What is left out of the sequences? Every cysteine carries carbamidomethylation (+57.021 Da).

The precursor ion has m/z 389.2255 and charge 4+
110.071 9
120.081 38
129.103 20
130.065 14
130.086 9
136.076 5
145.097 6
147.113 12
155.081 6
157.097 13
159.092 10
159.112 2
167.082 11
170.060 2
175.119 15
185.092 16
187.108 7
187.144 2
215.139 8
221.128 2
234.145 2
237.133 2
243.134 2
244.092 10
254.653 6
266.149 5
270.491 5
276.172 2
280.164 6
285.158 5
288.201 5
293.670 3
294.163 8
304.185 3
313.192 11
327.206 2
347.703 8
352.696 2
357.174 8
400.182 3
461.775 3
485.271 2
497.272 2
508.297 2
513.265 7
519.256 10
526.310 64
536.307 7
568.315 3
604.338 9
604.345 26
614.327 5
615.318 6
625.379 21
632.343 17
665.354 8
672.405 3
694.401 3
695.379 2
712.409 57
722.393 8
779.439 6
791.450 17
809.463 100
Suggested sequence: FKNELLPSVHTLR 0.99
Modified residues: none
Calculated monoisotopic mass: 1552.8726 Da
Error: +0.2 ppm
Intensity explained: 75%
Backbone bonds with an ion: 9 of 12
Precursor neutral mass: 1552.873 Da
Stretches of unproven order: F1-K2, N3-E4, H10-T11
Annotated peaks:
| m/z | ion |
|---|---|
| 809.463 | y7+ |
| 526.310 | y4+ |
| 712.409 | y6+ |
| 120.081 | immonium F |
| 604.345 | a5+ |
| 625.379 | y5+ |
| 632.343 | b5+ |
| 791.450 | y7-H2O+ |
| 185.092 | int PS |
| 175.119 | y1+ |
| 157.097 | int PS-CO |
| 167.082 | int PS-H2O |
| 313.192 | y5++ |
| 244.092 | int NE |
| 519.256 | b4+ |
| 110.071 | immonium H |
| 347.703 | y6-H2O++ |
| 215.139 | int TL |
| 357.174 | int NEL |
| 187.108 | int SV |
| 254.653 | y4-H2O++ |
| 615.318 | b5-NH3+ |
| 270.491 | y7+++ |
| 614.327 | b5-H2O+ |
| 288.201 | y2+ |
| 694.401 | y6-H2O+ |
| 304.185 | y5-H2O++ |
| 461.775 | y8++ |
| 159.112 | int SV-CO |
| 508.297 | y4-H2O+ |
| 485.271 | int KNEL |
| 276.172 | b2+ |
| 243.134 | int EL |
| 237.133 | int VH |
| 187.144 | int TL-CO |
| 695.379 | y6-NH3+ |

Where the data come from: This sample is of Nematostella vectensis origin. Peptides were produced with trypsin as the protease. Note that the instrument was Q Exactive. Fragment m/z values are singly charged equivalents where a charge could be assigned, and as recorded otherwise.